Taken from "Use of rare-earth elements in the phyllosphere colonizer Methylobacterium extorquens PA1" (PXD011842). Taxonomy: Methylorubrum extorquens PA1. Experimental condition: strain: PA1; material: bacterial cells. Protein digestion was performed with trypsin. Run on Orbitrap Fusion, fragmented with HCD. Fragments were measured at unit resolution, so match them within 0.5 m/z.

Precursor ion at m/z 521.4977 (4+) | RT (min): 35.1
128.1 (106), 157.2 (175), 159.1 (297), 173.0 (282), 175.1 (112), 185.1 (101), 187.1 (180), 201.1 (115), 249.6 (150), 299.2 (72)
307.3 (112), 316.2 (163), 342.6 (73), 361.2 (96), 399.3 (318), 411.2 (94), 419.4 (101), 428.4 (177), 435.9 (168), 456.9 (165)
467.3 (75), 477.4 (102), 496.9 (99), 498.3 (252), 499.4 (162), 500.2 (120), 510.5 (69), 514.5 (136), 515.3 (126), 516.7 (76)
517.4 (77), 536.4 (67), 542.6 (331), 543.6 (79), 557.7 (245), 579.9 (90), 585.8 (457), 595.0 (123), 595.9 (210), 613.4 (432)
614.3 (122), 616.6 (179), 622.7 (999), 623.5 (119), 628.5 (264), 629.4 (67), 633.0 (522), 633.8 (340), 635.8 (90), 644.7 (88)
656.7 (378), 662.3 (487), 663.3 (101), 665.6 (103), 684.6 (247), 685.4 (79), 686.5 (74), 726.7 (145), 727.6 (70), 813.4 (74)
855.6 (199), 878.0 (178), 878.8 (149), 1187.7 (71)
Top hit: VTQEEEREGLDIADHGER (confidence 99%)
PTMs: none | Share of listed intensity explained: 30% | Cleavages seen: 9 of 17 | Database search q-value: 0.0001 | Precursor neutral mass: 2081.962 Da | Stretches of unproven order: E5-D11, I12-A13, G16-E17
Fragment ions:
y17^3+	662.3
y15^3+	585.8
y5	613.4
y7^2+	399.3
y4	498.3
y6 or y12^2+	684.6
y15^2+	878.0
y1-18	157.2
y8^2+ or y12^3+	456.9
y5 13C	614.3
b2	201.1
y1	175.1
y5^2+	307.3
y3	361.2
parent-18^4+	517.4
y14^2+	813.4